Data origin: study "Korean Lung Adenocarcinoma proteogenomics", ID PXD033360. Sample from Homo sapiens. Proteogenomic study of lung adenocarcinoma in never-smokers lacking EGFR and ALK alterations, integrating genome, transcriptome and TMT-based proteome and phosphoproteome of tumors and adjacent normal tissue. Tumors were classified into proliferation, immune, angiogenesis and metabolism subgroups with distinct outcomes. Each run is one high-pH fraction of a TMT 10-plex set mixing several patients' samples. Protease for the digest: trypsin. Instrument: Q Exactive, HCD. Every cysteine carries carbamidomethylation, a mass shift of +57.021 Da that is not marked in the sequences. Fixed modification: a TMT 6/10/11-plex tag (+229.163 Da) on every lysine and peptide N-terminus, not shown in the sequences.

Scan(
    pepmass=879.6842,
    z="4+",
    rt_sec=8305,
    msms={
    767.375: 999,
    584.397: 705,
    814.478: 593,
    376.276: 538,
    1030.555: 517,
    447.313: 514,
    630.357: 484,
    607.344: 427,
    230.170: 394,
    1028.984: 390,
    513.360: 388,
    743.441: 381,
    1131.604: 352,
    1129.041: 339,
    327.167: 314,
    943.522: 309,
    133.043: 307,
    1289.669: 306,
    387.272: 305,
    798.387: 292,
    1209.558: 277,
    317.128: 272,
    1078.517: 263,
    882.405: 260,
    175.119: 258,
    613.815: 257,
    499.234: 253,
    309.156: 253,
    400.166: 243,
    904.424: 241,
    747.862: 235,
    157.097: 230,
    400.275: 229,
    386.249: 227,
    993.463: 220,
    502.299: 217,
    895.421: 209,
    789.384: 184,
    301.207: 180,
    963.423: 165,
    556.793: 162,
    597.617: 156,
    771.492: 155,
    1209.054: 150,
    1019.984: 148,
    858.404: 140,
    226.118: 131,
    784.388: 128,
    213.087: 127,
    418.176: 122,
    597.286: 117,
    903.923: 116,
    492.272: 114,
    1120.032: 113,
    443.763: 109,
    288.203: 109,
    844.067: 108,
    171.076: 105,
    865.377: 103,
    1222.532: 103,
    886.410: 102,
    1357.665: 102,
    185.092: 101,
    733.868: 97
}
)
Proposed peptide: AVLASM(ox)DNENMHTPDIGGQGTTSEAIQDVIR
Confidence in the match: 0.70
Alternatives: AVLASMDNENM(ox)HTPDIGGQGTTSEAIQDVIR (prob. 0.20)
The peaks do not settle the modification site.
Protein match: Isocitrate dehydrogenase [NAD] subunit gamma, mitochondrial (IDH3G, P51553)
Protein positions: 351-381
Species: Homo sapiens
Neutral mass: 3514.708 Da
Assignments (top candidate): 584.397: b4, 814.478: y7, 1030.555: y9, 630.357: y5, 230.170: cleaved tag, 513.360: b3, 743.441: y6, 1131.604: y10, 943.522: y8, 1289.669: y12, 387.272: y3, 175.119: y1, 400.275: b2, 502.299: y4, 301.207: b1, 288.203: y2, 1357.665: b11-CH4SO